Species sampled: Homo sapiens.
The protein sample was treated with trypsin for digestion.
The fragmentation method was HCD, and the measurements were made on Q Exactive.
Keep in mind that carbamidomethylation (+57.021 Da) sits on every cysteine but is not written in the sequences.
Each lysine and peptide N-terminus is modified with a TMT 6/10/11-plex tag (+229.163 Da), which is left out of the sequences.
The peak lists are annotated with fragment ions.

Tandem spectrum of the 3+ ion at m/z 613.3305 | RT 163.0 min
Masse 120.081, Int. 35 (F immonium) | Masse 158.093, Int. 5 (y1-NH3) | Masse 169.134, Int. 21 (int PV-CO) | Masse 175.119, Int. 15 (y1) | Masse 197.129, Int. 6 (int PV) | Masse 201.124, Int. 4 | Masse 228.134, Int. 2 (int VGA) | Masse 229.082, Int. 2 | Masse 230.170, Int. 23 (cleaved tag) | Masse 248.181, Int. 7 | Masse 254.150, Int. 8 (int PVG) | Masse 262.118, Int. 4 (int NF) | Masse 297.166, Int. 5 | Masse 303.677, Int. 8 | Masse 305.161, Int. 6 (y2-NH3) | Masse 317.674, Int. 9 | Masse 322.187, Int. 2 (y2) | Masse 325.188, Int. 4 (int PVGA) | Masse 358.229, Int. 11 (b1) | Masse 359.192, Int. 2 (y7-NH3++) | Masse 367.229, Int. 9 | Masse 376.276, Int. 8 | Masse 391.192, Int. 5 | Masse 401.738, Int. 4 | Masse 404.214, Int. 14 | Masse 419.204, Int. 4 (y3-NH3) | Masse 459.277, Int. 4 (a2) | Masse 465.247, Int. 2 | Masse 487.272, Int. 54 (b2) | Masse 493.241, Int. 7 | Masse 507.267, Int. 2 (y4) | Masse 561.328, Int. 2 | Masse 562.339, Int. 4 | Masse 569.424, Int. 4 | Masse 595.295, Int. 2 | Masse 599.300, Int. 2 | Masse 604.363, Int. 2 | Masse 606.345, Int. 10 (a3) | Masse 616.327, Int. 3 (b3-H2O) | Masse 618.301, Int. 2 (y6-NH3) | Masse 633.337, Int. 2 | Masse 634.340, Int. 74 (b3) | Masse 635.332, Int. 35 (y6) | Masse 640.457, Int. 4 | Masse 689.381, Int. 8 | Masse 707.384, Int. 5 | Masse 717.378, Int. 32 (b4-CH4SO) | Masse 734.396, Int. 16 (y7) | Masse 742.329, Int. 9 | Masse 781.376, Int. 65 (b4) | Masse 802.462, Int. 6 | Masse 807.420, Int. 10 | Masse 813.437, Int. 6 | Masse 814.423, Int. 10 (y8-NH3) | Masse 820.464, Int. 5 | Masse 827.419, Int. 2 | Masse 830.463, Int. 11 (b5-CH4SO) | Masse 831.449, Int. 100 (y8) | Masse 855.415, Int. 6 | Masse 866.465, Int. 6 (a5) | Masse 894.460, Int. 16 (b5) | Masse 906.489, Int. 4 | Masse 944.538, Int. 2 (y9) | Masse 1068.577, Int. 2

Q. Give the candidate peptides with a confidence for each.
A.
- QEFM[Oxidation]ILPVGAANFR - confident, 99%

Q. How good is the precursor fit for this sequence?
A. Error in ppm: -3.4 (calculated m/z 613.3326).

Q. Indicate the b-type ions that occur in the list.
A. b1, b2, b3, b4 and b5.

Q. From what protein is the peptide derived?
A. Alpha-enolase (ENO1, P06733), residues 166 to 179.

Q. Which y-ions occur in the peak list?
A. y1, y2, y4, y6, y7, y8 and y9.